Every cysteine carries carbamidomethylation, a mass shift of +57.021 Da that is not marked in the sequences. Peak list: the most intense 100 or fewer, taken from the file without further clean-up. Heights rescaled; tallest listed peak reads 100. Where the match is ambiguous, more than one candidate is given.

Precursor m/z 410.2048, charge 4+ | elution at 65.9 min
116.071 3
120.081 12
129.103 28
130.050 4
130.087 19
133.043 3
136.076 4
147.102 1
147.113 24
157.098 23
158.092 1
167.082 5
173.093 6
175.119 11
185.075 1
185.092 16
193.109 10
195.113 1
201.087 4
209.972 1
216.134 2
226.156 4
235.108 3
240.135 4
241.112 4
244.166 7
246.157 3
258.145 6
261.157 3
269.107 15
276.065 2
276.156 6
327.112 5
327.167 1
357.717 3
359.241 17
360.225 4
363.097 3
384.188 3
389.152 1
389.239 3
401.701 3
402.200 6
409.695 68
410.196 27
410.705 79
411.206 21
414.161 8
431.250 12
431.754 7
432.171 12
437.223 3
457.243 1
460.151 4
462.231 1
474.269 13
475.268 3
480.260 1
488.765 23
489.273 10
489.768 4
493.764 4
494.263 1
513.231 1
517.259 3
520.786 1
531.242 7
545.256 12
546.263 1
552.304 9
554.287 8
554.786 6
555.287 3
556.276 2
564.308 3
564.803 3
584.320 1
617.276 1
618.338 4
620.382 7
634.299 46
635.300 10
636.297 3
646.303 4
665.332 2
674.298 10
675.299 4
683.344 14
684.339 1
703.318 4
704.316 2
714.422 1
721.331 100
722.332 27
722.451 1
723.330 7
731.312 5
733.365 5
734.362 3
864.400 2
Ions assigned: 147.113 y1 +K, 244.166 y2 +P, 714.422 y6, 357.717 y6(2+), 431.250 y7(2+) +F, 488.765 y8(2+) +D, 554.287 y9(2+) +M, 216.134 b2 +KS, 173.093 b3(2+) +E, 402.200 b4 +G, 531.242 b5 +E, 129.103 y1-18, 130.087 y1-17, 226.156 y2-18, 584.320 y5-17, 703.318 y12-17(2+), 327.167 b3-18, 384.188 b4-18, 513.231 b5-18, 120.081 immonium F, 431.754 y7(2+)+i, 554.786 y9(2+)+i, 555.287 y9(2+)+2i
Best candidate: KSEGEMDFLRSNPK
Est. probability: 99%
Monoisotopic mass: 1636.7879 Da | Bonds covered: 9 of 13 | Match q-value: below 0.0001 | Source protein: Eukaryotic translation initiation factor 3 subunit L (Eif3l, Q8QZY1) | Position in protein: 207-220 | Observed mass: 1636.790 Da

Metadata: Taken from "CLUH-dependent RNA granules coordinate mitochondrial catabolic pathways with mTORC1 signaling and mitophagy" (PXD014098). Taxonomy: Mus musculus. Recorded for this sample: material: primary hepatocytes; genotype: liver-specific Cluh knockout. Enzyme: trypsin. Instrument: Q Exactive; fragmentation: HCD.